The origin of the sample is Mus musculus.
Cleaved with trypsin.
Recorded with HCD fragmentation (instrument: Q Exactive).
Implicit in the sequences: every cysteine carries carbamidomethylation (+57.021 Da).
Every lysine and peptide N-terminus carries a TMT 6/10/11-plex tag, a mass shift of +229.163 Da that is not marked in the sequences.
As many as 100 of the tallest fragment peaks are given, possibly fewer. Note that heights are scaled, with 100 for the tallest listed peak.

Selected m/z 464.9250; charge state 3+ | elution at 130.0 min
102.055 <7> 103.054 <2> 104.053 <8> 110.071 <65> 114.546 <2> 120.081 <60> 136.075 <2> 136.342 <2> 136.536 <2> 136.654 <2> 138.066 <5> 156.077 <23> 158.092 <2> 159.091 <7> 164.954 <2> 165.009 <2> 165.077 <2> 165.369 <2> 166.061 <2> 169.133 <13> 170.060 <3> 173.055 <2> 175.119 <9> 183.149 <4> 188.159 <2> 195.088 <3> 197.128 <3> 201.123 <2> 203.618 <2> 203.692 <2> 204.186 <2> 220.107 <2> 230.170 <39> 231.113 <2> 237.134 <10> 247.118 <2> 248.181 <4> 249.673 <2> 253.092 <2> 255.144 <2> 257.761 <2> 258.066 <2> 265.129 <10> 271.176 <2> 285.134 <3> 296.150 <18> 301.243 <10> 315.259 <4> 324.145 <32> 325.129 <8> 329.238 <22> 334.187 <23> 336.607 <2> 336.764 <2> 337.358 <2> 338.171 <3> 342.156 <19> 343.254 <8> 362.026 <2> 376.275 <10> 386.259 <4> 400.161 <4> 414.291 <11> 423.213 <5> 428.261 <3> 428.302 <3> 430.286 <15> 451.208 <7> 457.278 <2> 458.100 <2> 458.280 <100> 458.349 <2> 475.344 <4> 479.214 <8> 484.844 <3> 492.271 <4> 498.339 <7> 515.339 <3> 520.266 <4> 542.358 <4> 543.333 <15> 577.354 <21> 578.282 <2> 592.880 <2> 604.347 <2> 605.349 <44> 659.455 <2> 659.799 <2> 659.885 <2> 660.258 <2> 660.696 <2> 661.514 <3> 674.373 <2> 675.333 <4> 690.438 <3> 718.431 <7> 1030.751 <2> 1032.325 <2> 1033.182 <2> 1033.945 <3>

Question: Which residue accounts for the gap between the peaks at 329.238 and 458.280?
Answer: That is a gap of 129.042, so it matches glutamate (E) (residue mass 129.043).

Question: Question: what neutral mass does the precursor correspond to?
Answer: 1391.753 Da, calculated as (m/z − 1.00728) × 3.

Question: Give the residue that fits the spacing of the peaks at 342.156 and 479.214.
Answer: Delta = 137.058; match: histidine (H) (residue mass 137.059).

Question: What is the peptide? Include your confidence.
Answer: VEFLPVHWH
ID confidence: almost certain, 99%
Competing matches: none found

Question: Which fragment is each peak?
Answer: [(102.055, "E immonium"), (110.071, "H immonium"), (120.081, "F immonium"), (138.066, "y1-H2O"), (156.077, "y1"), (159.091, "W immonium"), (169.133, "int. PV-CO"), (197.128, "int. PV"), (230.170, "whole tag"), (237.134, "int. VH"), (301.243, "a1"), (324.145, "y2-H2O"), (329.238, "b1"), (334.187, "int. PVH"), (338.171, "y5++"), (342.156, "y2"), (423.213, "int. VHW"), (430.286, "a2"), (457.278, "int. FLPV"), (458.280, "b2"), (479.214, "y3"), (520.266, "int. PVHW"), (577.354, "a3"), (578.282, "y4"), (605.349, "b3"), (675.333, "y5"), (690.438, "a4"), (718.431, "b4")]

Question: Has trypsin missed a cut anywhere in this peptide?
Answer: No site was missed.

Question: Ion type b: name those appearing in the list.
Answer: b1, b2, b3 and b4.

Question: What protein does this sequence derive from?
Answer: SEC23-interacting protein (Sec23ip, Q6NZC7), residues 491 to 499.